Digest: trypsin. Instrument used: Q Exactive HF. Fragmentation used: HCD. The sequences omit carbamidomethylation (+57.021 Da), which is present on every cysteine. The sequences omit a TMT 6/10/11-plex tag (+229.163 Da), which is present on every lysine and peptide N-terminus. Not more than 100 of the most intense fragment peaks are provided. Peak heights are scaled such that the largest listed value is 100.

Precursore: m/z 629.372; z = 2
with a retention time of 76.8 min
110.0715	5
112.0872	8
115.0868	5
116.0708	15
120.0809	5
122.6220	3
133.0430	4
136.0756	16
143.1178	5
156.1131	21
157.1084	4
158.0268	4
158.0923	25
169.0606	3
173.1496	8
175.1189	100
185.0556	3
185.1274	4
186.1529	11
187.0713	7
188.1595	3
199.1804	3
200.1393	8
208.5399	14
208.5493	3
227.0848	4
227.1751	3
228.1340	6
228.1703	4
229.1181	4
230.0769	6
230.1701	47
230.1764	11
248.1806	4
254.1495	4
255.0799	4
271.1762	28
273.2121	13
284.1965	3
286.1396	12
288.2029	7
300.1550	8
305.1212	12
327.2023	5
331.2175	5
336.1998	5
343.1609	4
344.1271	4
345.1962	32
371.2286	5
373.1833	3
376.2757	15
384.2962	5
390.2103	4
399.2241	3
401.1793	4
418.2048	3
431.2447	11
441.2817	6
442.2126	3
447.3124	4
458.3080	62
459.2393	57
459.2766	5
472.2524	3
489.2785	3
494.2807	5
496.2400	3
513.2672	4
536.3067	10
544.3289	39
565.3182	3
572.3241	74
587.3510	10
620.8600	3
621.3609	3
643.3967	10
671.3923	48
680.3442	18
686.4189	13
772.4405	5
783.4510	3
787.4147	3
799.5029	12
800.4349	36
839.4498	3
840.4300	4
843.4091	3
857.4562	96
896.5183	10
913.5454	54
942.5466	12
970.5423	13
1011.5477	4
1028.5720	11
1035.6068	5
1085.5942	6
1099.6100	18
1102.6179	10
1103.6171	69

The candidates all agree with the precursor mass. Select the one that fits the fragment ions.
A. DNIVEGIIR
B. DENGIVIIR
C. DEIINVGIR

(A)

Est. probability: 0.99
Peak identities: immonium R-NH3 = 112.0872; y_1-H2O = 157.1084; y_1-NH3 = 158.0923; internal-EG-H2O = 169.0606; y_1 = 175.1189; internal-EG = 187.0713; internal-II-CO = 199.1804; internal-NI-CO = 200.1393; internal-II = 227.1751; internal-NI = 228.1340; internal-VE = 229.1181; whole tag = 230.1701; y_2-NH3 = 271.1762; internal-GII = 284.1965; internal-VEG = 286.1396; y_2 = 288.2029; internal-EGI = 300.1550; internal-NIV = 327.2023; b_1 = 345.1962; internal-IVEG = 399.2241; a_2 = 431.2447; y_4-NH3 = 441.2817; b_2-NH3 = 442.2126; y_4 = 458.3080; b_2 = 459.2393; a_3 = 544.3289; b_3 = 572.3241; y_5 = 587.3510; precursor-NH3 2+ = 620.8600; precursor-NH3 2+ isotope = 621.3609; a_4 = 643.3967; b_4 = 671.3923; y_6 = 686.4189; a_5 = 772.4405; y_7 = 799.5029; b_5 = 800.4349; b_6-H2O = 839.4498; b_6-NH3 = 840.4300; b_6 = 857.4562; y_8-NH3 = 896.5183; y_8 = 913.5454; a_7 = 942.5466; b_7 = 970.5423